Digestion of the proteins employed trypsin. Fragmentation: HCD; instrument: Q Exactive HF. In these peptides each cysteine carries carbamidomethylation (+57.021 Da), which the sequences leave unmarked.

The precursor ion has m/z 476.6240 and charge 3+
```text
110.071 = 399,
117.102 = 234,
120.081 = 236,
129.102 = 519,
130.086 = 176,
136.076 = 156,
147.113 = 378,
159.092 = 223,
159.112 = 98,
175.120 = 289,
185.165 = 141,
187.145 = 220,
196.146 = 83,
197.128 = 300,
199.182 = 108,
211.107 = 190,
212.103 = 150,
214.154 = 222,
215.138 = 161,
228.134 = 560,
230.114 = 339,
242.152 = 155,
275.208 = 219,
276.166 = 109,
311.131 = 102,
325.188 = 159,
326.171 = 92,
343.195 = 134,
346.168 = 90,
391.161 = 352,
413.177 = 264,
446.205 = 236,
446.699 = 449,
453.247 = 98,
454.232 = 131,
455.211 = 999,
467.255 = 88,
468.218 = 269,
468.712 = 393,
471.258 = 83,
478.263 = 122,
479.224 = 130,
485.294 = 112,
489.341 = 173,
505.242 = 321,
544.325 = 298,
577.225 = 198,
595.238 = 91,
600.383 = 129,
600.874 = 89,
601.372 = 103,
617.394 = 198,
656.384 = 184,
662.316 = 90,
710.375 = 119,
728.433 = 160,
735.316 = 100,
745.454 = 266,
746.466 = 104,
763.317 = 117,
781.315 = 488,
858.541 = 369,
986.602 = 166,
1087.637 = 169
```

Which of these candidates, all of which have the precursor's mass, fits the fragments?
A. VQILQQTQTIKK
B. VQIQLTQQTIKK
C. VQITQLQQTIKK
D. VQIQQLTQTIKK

C

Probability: 0.99
Annotation: y_1 at 147.11, y_2 at 275.21, y_4 at 489.34, y_5 at 617.39, y_6 at 745.45, y_7 at 858.54, y_8 at 986.60, y_9 at 1087.64, y_9++ at 544.33, y_10++ at 600.87, b_2 at 228.13, y_1-H2O at 129.10, y_1-NH3 at 130.09, y_5-NH3 at 600.38, y_6-NH3 at 728.43, y_8-NH3++ at 485.29, y_11-NH3++ at 656.38, b_2-NH3 at 211.11, internal QIT-H2O at 325.19, internal QIT at 343.20, internal QITQ at 471.26, y_10++ isotope at 601.37